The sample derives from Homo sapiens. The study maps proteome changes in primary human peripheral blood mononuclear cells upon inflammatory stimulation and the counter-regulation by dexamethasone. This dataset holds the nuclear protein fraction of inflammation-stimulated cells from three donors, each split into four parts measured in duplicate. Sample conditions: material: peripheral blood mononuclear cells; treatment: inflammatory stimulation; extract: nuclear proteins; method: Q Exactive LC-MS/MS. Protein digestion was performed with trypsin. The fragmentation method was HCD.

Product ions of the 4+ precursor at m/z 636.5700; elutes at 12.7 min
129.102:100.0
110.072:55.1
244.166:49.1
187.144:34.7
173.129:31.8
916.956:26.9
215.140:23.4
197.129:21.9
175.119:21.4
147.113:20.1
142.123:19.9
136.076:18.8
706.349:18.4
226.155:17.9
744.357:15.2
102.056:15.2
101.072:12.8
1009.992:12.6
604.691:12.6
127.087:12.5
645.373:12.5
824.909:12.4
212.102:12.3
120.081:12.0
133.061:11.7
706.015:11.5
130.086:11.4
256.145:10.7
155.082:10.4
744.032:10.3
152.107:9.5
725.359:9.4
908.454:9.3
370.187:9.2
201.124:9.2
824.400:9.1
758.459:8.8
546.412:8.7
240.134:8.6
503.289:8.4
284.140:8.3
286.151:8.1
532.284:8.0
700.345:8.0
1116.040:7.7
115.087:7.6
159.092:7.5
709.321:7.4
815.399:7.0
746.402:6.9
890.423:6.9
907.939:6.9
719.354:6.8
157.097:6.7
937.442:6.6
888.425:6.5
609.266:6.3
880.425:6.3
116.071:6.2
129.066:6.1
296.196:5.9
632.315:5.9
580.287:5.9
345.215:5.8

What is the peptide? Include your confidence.
  LTVGGPWGQSQEKEKGDKN(+0.98)SATPK (85%)

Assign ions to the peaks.
101.072 -> Imm-Q, 102.056 -> Imm-E, 129.102 -> y1-H2O, 130.086 -> y1-NH3, 147.113 -> y1, 159.092 -> Imm-W, 187.144 -> a2, 197.129 -> b2-H2O, 212.102 -> int(GGP), 215.140 -> b2, 226.155 -> y2-H2O, 244.166 -> y2, 296.196 -> b3-H2O, 345.215 -> y3, 503.289 -> y5, 632.315 -> p-NH3++++, 706.015 -> y19+++, 706.349 -> y19+++ iso1, 744.032 -> y21+++, 746.402 -> y7, 815.399 -> y15-H2O++, 824.400 -> y15++, 824.909 -> y15++ iso1, 890.423 -> b17-H2O++, 907.939 -> y17-H2O++, 908.454 -> y17-NH3++, 916.956 -> y17++, 1009.992 -> y18++

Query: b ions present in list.
b2.

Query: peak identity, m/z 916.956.
The peak at m/z 916.956 is the ion y17++, which here means the last 17 residues (GQSQEKEKGDKNSATPK), charge 2+.

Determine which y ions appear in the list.
y1, y2, y3, y5, y7, y15, y17, y18, y19 and y21.